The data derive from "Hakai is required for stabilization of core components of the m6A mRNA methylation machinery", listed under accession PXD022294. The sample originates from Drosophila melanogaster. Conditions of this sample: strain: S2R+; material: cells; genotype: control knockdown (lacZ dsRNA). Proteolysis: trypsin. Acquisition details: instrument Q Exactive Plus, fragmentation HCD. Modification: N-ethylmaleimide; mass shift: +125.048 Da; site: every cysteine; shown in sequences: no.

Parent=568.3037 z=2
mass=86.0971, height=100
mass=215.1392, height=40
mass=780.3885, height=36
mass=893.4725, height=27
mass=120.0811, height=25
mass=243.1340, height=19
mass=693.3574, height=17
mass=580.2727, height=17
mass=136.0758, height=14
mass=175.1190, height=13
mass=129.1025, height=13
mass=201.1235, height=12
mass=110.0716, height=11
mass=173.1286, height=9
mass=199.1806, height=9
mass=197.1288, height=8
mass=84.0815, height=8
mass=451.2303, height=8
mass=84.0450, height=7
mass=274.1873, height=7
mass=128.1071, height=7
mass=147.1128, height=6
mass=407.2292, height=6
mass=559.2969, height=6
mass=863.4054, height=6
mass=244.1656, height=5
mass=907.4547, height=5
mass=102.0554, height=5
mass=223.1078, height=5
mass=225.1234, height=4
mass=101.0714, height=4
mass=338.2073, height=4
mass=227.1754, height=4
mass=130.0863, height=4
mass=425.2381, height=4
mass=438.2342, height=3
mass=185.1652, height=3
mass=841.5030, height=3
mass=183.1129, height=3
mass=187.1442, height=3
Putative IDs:
  EILSLEFER, probability 0.99
Modifications: none | Formula: C51H82N12O17 | Calculated mass: 1134.5921 Da | Backbone bonds with an ion: 6 of 8 | Measured neutral mass: 1134.593 Da | Order not shown by the fragments: E1-I2, F7-E8
Peak annotations:
- immonium E-H2O, 84.0450
- immonium L/I, 86.0971
- a1+, 102.0554
- immonium F, 120.0811
- int LS-CO, 173.1286
- y1+, 175.1190
- int LS-H2O, 183.1129
- int IL-CO, 199.1806
- int LS, 201.1235
- a2+, 215.1392
- b2-H2O+, 225.1234
- int IL, 227.1754
- b2+, 243.1340
- b3-H2O+, 338.2073
- b4-H2O+, 425.2381
- y7-H2O++, 438.2342
- y3+, 451.2303
- prec-H2O++, 559.2969
- y4+, 580.2727
- y5+, 693.3574
- y6+, 780.3885
- y7+, 893.4725